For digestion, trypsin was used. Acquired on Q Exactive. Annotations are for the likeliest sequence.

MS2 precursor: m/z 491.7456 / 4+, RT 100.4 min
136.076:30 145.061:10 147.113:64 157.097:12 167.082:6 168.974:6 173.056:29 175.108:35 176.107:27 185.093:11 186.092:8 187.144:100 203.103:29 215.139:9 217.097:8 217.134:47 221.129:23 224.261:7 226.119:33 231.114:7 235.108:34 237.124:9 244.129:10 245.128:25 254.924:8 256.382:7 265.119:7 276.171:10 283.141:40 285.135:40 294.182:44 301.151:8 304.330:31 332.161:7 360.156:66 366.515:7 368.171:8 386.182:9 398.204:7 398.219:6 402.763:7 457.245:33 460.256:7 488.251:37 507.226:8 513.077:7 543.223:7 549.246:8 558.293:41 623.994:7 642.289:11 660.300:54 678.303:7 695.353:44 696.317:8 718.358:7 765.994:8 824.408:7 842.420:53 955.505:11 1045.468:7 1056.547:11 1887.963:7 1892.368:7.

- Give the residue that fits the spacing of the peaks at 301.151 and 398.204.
  The distance between the peaks is 97.053, which fits the residue mass of proline (P), 97.053.

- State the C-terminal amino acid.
  Lysine (K).

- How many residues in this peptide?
  The peptide has 16 residues.

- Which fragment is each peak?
  136.076: Imm-Y
145.061: a2
147.113: y1
173.056: b2
276.171: y2-H2O
283.141: b3-H2O
294.182: y2
301.151: b3
360.156: int PFD
368.171: int FHT-H2O
386.182: int FHT
398.204: b4
398.219: int LFH
457.245: y3
488.251: int DKPF
507.226: int PFDF
549.246: int FHTY
558.293: y4
642.289: b6-H2O
660.300: b6
695.353: y5
824.408: y6-H2O
842.420: y6
955.505: y7
1056.547: y8

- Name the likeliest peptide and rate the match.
  GDKPFDFTTLFHTYFK
Reliability: very strong, 99%

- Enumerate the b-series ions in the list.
  b2, b3, b4 and b6.

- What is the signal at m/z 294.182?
  m/z 294.182 represents y2, namely the last 2 residues (FK), charge 1+.

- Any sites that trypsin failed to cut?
  No missed cleavages.

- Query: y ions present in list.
  y1, y2, y3, y4, y5, y6, y7 and y8.